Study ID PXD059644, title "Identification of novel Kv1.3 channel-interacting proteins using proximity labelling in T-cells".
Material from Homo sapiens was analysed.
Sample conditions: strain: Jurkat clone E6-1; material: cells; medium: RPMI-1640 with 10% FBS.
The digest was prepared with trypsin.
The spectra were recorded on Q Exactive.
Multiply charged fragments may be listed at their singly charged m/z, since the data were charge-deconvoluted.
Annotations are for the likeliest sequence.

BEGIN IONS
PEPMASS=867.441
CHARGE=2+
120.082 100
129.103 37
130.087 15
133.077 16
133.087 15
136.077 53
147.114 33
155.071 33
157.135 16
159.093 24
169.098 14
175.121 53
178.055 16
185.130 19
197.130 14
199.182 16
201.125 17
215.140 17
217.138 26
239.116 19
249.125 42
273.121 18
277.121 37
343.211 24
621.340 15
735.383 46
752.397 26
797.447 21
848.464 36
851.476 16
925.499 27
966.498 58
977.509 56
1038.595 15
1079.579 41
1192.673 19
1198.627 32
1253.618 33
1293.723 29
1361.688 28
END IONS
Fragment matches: y1 +R = 175.121 | y3 +PA = 343.211 | y7 = 797.447 | y8 +Q = 925.499 | y9 +L = 1038.595 | y10 +C[Carbamidomethyl] = 1198.627 | y11 +Y = 1361.688 | a2 = 217.138 | imm F = 120.082 | imm Y = 136.077
Peptide: MLQYC[Carbamidomethyl]LQGLFHPAR - 0.90
PTMs: carbamidomethylation on C5; Chemical formula: C78H120N22O19S2; Share of listed intensity explained: 32%; Backbone bonds with an ion: 7 of 13; Organism: Homo sapiens; Neutral mass: 1732.867 Da; Order taken from the database: M1-Q3, G8-H11, P12-A13